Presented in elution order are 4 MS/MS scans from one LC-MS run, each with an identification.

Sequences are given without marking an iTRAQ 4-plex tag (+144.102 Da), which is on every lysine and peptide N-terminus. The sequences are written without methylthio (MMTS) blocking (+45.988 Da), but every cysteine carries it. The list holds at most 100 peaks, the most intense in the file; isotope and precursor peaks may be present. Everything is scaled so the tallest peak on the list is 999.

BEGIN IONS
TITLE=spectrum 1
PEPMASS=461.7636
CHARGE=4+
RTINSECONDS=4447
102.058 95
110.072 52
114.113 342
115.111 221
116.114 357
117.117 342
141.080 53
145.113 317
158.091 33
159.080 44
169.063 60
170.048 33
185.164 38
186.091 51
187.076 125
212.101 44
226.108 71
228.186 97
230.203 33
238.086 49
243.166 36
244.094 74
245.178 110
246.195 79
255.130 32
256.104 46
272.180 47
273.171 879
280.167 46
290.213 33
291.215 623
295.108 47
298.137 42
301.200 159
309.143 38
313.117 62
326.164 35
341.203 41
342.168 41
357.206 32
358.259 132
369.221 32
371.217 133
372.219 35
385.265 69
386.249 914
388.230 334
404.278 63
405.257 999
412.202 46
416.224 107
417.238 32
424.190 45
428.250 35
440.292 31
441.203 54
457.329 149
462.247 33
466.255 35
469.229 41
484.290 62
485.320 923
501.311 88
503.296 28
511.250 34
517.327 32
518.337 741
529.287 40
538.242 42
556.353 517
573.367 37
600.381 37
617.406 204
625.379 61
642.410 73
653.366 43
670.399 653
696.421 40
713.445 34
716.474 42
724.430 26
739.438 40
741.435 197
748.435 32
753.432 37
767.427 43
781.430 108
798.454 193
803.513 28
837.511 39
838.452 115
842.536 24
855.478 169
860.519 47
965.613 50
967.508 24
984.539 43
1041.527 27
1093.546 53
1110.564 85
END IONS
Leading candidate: QIVANAGGEGSVVLNK
Chance of being right: 0.99
Annotated peaks: {"114.11": "reporter ion", "115.11": "reporter ion", "116.11": "reporter ion", "117.12": "reporter ion", "244.09": "internal-GGE", "245.18": "a1", "273.17": "b1", "291.22": "y1", "358.26": "a2", "369.22": "b2-17", "386.25": "b2", "388.23": "y2-17", "405.26": "y2", "457.33": "a3", "485.32": "b3", "501.31": "y3-17", "518.34": "y3", "556.35": "b4", "600.38": "y4-17", "617.41": "y4", "653.37": "b5-17", "670.40": "b5", "716.47": "y5", "741.44": "b6", "781.43": "b7-17", "798.45": "b7", "803.51": "y6", "838.45": "b8-17", "842.54": "y7-18", "855.48": "b8", "860.52": "y7", "967.51": "b9-17", "984.54": "b9", "1041.53": "b10", "1110.56": "b11-18"}

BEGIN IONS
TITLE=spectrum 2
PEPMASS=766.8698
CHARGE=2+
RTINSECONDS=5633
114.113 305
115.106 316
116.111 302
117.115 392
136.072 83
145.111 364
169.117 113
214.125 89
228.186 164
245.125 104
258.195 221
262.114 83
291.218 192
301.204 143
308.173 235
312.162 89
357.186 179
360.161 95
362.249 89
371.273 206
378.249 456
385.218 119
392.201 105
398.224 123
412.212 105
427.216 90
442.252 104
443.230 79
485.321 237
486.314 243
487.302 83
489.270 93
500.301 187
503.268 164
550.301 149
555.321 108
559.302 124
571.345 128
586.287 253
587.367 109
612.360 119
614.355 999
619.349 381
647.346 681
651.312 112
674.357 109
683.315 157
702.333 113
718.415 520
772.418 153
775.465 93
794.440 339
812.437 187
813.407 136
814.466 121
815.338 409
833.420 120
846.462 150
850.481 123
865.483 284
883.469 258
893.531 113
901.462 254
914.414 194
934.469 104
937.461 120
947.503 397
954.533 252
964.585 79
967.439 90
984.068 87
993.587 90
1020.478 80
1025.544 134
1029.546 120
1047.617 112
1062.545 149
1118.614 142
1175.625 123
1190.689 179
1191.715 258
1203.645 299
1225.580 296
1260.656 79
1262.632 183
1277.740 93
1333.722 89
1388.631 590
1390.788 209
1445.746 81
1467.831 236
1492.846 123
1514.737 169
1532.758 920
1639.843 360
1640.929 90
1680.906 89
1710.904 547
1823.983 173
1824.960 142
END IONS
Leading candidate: YYDNDVPLFSR
Chance of being right: 0.90
Annotated peaks: {"114.11": "reporter ion", "115.11": "reporter ion", "116.11": "reporter ion", "117.12": "reporter ion", "145.11": "intact tag", "245.13": "y2-17", "308.17": "b1", "392.20": "y3-17", "619.35": "y5", "718.42": "y6", "815.34": "b5", "914.41": "b6", "947.50": "y8", "1225.58": "y10", "1532.76": "prec"}

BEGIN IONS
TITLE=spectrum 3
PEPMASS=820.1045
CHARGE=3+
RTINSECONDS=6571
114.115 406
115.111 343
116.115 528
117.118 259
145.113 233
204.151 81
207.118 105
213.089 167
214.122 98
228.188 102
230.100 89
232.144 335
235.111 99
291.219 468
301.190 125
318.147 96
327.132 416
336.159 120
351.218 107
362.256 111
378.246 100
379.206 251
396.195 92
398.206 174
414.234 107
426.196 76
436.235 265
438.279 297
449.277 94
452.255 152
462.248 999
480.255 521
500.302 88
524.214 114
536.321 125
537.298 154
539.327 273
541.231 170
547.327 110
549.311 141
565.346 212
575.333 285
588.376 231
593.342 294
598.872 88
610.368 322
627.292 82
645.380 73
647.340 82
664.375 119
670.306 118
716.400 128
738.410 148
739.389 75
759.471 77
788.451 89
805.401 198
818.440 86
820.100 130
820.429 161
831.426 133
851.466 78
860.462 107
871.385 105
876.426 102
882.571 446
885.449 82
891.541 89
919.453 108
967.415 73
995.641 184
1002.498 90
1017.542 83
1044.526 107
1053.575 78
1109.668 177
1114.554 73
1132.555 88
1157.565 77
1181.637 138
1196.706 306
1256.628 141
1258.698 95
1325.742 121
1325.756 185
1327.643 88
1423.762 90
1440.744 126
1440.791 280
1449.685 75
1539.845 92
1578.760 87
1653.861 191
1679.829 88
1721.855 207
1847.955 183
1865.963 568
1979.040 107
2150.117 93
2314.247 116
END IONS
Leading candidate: SFTLPDNVDESNIKATFK
Chance of being right: 0.99
Annotated peaks: {"114.12": "reporter ion", "115.11": "reporter ion", "116.12": "reporter ion", "117.12": "reporter ion", "232.14": "b1", "291.22": "y1", "351.22": "a2", "379.21": "b2", "426.20": "internal-PDNV", "438.28": "y2", "452.26": "a3", "462.25": "b3-18", "480.26": "b3", "539.33": "y3", "565.35": "a4", "575.33": "b4-18", "593.34": "b4", "598.87": "y8^2", "610.37": "y4", "805.40": "b6", "818.44": "y12-18^2", "820.10": "prec^3", "820.43": "prec^3 isotope", "882.57": "y5", "919.45": "b7", "995.64": "y6", "1002.50": "b16-17^2", "1109.67": "y7", "1196.71": "y8", "1325.76": "y9", "1423.76": "y10-17", "1440.79": "y10", "1539.85": "y11", "1653.86": "y12", "1847.96": "y14-18", "1865.96": "y14", "1979.04": "y15", "2150.12": "b17-18"}

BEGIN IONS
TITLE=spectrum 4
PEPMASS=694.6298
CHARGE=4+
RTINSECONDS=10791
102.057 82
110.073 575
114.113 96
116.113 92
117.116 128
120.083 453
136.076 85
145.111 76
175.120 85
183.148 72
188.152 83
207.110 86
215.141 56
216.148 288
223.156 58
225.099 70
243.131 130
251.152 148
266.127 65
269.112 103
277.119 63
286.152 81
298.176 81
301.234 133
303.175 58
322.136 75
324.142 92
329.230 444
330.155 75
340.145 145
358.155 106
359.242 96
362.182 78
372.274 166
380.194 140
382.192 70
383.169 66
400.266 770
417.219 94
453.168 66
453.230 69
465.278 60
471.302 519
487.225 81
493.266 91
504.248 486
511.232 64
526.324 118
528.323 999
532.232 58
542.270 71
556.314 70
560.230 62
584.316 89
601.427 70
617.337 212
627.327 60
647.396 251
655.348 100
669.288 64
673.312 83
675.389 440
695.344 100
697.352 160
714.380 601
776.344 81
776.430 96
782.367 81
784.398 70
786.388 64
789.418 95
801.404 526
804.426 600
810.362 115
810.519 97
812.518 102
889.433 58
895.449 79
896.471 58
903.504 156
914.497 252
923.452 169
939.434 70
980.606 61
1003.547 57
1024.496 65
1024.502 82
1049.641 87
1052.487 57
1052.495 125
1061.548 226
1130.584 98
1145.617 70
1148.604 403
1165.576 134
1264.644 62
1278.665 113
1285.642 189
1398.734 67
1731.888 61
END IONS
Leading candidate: KAIPNPAAMEAVYQTLLMADALR
Chance of being right: 0.90
Annotated peaks: {"114.11": "reporter ion", "116.11": "reporter ion", "117.12": "reporter ion", "136.08": "imm(Y)", "175.12": "y1", "330.16": "y6-17^2", "359.24": "y3", "493.27": "y9-18^2", "526.32": "b8^2", "601.43": "b3", "789.42": "y7", "812.52": "b5", "889.43": "y16-18^2", "980.61": "b7", "1003.55": "y9"}

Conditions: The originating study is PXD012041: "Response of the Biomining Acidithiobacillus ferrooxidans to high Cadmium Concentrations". Source species: Acidithiobacillus ferrooxidans ATCC 53993. The study asks how the biomining acidophile Acidithiobacillus ferrooxidans ATCC 53993 copes with high cadmium concentrations. Cells grown without cadmium, cells adapted to 100 mM CdSO4 and cells given a 60 min shock in 75 mM CdSO4 were compared by iTRAQ 4-plex quantitative proteomics. The three labelled samples were pooled into one mix, which was injected three times as technical replicates. Sample details: strain: ATCC 53993; material: cells; itraq mix: control (114), adapted to 100 mM CdSO4 (115), 60 min shock in 75 mM CdSO4 (116). Protein digestion was performed with trypsin. Instrument: TripleTOF 5600.